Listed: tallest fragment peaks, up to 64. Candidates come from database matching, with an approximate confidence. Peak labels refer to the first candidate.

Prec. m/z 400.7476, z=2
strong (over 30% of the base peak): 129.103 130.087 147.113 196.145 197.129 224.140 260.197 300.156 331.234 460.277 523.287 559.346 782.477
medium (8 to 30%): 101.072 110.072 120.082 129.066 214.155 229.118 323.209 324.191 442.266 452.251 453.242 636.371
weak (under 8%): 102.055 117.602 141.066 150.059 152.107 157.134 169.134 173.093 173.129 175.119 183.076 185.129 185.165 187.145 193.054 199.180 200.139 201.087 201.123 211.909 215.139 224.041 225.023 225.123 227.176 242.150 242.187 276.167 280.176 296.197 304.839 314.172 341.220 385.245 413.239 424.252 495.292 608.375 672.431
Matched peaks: 147.113 = y1, 260.197 = y2, 331.234 = y3, 460.277 = y4, 559.346 = y5, 280.176 = y5++, 672.431 = y6, 242.150 = b2, 341.220 = b3, 129.103 = y1-H2O, 130.087 = y1-NH3, 242.187 = y2-H2O, 442.266 = y4-H2O, 224.140 = b2-H2O, 225.123 = b2-NH3, 323.209 = b3-H2O, 324.191 = b3-NH3, 452.251 = b4-H2O, 523.287 = b5-H2O, 636.371 = b6-H2O, 101.072 = a1, 214.155 = a2, 157.134 = internal-AL-CO, 173.093 = internal-EA-CO, 183.076 = internal-EA-H2O, 185.129 = internal-AL, 201.087 = internal-EA, 201.123 = internal-VE-CO, 229.118 = internal-VE, 300.156 = internal-VEA, 314.172 = internal-EAL, 413.239 = internal-LVEA, 102.055 = immonium E
Leading candidate: QLVEALK
Certainty: 99%
PTMs: none | Molecular formula: C36H65N9O11 | Precursor mass error: +0.4 ppm | Share of listed intensity explained: 71% | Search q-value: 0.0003 | Organism: Bacillus subtilis | Neutral mass: 799.481 Da | Stretches of unproven order: none

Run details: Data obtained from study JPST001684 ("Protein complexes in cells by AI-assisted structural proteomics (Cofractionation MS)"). Species: Bacillus subtilis subsp. subtilis str. 168. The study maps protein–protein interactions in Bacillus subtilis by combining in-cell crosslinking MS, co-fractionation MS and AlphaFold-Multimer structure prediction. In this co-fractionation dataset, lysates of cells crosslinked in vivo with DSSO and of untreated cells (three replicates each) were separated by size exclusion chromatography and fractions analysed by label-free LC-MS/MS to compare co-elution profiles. The sample: strain: 168. The digest was prepared with trypsin. The instrument used was Q Exactive.